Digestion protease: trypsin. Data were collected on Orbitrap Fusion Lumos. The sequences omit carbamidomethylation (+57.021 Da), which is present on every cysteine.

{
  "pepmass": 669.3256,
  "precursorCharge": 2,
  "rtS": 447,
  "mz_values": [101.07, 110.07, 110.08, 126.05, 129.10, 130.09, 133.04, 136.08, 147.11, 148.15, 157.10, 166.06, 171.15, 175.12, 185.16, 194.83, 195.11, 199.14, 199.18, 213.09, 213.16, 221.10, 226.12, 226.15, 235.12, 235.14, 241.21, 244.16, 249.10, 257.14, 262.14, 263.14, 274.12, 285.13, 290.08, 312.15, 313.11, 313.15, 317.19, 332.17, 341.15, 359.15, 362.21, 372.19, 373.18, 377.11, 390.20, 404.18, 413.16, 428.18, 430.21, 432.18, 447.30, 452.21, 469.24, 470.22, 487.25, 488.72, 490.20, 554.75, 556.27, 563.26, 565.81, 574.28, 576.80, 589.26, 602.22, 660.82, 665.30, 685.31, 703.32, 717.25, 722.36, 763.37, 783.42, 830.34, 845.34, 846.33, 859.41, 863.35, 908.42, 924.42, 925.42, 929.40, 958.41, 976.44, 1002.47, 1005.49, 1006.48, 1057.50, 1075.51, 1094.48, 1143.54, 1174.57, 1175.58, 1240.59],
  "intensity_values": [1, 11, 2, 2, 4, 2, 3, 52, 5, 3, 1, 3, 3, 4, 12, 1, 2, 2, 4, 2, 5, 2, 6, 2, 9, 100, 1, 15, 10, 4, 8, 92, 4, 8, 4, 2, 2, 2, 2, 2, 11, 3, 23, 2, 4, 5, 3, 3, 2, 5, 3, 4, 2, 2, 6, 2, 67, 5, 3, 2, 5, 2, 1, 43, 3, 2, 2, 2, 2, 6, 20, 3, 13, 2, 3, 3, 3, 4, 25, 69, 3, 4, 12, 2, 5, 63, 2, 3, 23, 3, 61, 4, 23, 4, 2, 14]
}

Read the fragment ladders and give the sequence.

The precursor appears at m/z 669.3256 with charge 2+; its neutral mass is 1336.637 Da.

The y ladder begins at 19.018 (water plus a proton) and is read from the C-terminus:
y1 147.11: +128.09 = K
y2 262.14: +115.03 = D
y3 390.20: +128.06 = Q
y4 487.25: +97.05 = P
y5 574.28: +87.03 = S
y6 703.32: +129.04 = E
y7 863.35: +160.03 = C(+57.02)
y8 976.44: +113.09 = L/I
y9 1075.51: +99.07 = V
y10 1174.57: +99.06 = V
Step from the final y ion to the whole peptide (MH+): 163.07 = Y

b series, N-terminal residue first, counted from a proton (1.007):
b2 263.14: +262.13 = a gap consistent with V + Y
b3 362.21: +99.07 = V

The matched sequence, YVVLCESPQDK, has a theoretical mass of 1336.633 Da. Telling L from I takes more than these masses.

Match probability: 0.99
Identified fragments:
101.07	imm. Q
129.10	y1-H2O
130.09	y1-NH3
133.04	imm. C(cam)
136.08	imm. Y
147.11	y1
171.15	int. VV-CO
185.16	int. VL-CO
199.14	int. VV
213.16	int. VL
226.12	int. PQ
235.14	a2
262.14	y2
263.14	b2
274.12	int. LC
290.08	int. CE
313.15	int. SPQ
341.15	int. PQD
362.21	b3
372.19	y3-H2O
377.11	int. CES
390.20	y3
428.18	int. SPQD
432.18	y7²⁺
469.24	y4-H2O
470.22	y4-NH3
487.25	y4
488.72	y8²⁺
490.20	int. LCES
556.27	y5-H2O
574.28	y5
685.31	y6-H2O
703.32	y6
845.34	y7-H2O
846.33	y7-NH3
863.35	y7
976.44	y8
1057.50	y9-H2O
1075.51	y9
1174.57	y10